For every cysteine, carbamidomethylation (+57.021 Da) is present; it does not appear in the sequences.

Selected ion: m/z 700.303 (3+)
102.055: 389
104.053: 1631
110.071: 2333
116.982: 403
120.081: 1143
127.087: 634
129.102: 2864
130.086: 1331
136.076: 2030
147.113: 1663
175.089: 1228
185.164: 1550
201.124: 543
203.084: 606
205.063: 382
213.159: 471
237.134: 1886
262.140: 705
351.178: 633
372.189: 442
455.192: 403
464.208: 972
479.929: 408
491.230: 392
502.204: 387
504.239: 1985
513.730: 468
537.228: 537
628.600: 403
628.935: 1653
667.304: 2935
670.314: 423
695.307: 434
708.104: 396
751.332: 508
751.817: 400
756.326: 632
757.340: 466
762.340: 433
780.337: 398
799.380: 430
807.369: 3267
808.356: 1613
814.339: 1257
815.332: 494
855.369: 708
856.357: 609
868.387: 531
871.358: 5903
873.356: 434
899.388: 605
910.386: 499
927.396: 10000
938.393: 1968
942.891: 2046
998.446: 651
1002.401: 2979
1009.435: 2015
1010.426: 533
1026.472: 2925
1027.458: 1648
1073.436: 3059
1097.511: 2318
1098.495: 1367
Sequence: VHNFEEGGGVAMGM(ox)YNQDK (confidence 0.80); or VHNFEEGGGVAM(ox)GMYNQDK (confidence 0.15)
The doubt is over which residue is modified.
Protein match: Isocitrate dehydrogenase [NADP] cytoplasmic (IDH1, O75874)
Location: 169-187
Protein's organism: Homo sapiens
Neutral mass: 2097.887 Da
Ion assignments for the first candidate: 102.055 = imm(E), 104.053 = imm(M), 110.071 = imm(H), 120.081 = imm(F), 129.102 = y1-H2O, 130.086 = y1-NH3, 136.076 = imm(Y), 147.113 = y1, 175.089 = internal AM-CO, 203.084 = internal AM, 205.063 = internal GM(ox), 237.134 = b2, 262.140 = y2, 351.178 = b3, 372.189 = y3-H2O, 455.192 = b9-H2O(2+), 464.208 = b9(2+), 504.239 = y4, 513.730 = b10(2+), 537.228 = y9(2+), 667.304 = y5, 756.326 = b6, 807.369 = y7-CH4SO, 814.339 = y6, 855.369 = b16(2+), 871.358 = y7, 910.386 = b9-NH3, 927.396 = b9, 1002.401 = y8, 1009.435 = b10-NH3, 1026.472 = b10, 1073.436 = y9, 1097.511 = b11

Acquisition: The biological source of the sample is Homo sapiens. Conditions of this sample: method: Q Exactive, LC-MS/MS. Ions fragmented via HCD.